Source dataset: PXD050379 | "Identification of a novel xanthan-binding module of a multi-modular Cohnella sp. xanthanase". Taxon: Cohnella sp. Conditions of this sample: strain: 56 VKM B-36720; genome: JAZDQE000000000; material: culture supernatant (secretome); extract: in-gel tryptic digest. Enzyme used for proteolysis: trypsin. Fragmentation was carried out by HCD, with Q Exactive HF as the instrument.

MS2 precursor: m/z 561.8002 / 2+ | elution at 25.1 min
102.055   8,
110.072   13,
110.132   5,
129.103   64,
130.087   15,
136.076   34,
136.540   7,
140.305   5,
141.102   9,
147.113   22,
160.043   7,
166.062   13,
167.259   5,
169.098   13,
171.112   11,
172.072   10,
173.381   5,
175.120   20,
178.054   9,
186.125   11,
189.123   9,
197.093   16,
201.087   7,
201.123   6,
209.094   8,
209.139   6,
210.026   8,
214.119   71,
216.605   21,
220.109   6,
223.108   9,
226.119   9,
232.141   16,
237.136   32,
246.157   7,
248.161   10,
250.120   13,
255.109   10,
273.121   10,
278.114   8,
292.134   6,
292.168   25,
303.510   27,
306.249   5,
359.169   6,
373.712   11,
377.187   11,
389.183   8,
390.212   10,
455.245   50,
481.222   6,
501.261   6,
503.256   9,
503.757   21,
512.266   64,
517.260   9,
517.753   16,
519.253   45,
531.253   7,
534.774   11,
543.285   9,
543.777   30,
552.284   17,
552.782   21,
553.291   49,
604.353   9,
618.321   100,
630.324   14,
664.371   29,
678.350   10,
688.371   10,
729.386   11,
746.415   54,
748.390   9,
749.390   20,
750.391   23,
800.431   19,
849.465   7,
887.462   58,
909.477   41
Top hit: VNYKVENTR (very strong, 99%)
Modifications: none
Theoretical neutral mass: 1121.5829 Da
Share of listed intensity explained: 48%
Bond coverage: 7 of 8
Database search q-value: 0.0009
Protein match: DNA-directed RNA polymerase subunit alpha (rpoA, A0ABT6TAV5)
Residues: 176-184
Order not fixed by the main ion series: N7-T8
Explained peaks: 102.055 E immonium | 136.076 Y immonium | 175.120 y1 | 186.125 a2 | 197.093 b2-NH3 | 214.119 b2 | 250.120 int NY-CO | 278.114 int NY | 292.168 int YK | 359.169 b3-H2O | 373.712 y6 2+ | 377.187 b3 | 390.212 y3 | 455.245 y7 2+ | 503.256 y8-H2O 2+ | 503.757 y8-NH3 2+ | 512.266 y8 2+ | 519.253 y4 | 553.291 parent-NH3 2+ | 604.353 b5 | 618.321 y5 | 729.386 y6-NH3 | 746.415 y6 | 909.477 y7